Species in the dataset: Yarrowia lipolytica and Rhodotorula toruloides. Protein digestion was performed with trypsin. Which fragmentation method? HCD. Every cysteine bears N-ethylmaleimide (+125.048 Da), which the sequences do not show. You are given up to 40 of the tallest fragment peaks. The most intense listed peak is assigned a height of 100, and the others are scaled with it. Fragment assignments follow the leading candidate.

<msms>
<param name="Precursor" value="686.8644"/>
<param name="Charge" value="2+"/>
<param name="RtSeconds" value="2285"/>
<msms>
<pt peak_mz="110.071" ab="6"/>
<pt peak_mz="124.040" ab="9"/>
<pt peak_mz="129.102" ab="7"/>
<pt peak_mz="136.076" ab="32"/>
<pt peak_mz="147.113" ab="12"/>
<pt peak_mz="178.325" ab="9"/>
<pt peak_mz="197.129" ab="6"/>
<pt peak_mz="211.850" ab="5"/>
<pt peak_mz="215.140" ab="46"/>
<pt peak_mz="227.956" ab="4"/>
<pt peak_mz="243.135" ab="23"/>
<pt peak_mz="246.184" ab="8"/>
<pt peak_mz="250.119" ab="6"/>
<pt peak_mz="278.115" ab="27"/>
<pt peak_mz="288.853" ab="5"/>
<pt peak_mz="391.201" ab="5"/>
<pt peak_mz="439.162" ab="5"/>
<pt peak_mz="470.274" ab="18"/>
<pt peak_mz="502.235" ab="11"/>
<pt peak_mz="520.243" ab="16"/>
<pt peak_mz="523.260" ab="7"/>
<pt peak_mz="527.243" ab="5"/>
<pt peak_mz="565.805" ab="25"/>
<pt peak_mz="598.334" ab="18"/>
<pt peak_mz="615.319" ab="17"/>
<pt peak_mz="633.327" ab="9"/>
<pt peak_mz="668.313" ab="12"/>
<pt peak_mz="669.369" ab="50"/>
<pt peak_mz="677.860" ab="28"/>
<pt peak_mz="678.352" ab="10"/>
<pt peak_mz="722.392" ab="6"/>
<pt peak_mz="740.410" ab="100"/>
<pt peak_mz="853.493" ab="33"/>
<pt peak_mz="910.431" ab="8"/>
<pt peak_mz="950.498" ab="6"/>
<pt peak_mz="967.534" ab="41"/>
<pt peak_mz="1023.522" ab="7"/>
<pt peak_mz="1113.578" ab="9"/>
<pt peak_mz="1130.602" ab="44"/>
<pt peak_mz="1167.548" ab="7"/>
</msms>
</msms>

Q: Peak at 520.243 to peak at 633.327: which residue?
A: Observed 113.084, residue mass 113.084, matched to leucine or isoleucine (L/I).

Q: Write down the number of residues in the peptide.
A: 12 residues in total.

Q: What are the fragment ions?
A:
mz,ion
147.113,y_1
246.184,y_2
470.274,y_4
598.334,y_5
669.369,y_6
740.410,y_7
853.493,y_8
967.534,y_9
1130.602,y_10
565.805,y_10(2+)
243.135,b_2
520.243,b_4
633.327,b_5
129.102,y_1-18
722.392,y_7-18
1113.578,y_10-17
502.235,b_4-18
615.319,b_5-18
215.140,a_2
677.860,precursor-18(2+)
678.352,precursor-17(2+)
250.119,internal YN-28
278.115,internal YN
391.201,internal IYN
110.071,H immonium
136.076,Y immonium

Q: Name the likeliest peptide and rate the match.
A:
1) EIYNLAAQSHVK	99%

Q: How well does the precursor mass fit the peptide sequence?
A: The mass error is -0.3 ppm, as the calculated m/z is 686.8646.

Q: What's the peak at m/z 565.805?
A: The annotation at m/z 565.805 is y_10(2+), which stands for the last 10 residues (YNLAAQSHVK), charge 2+.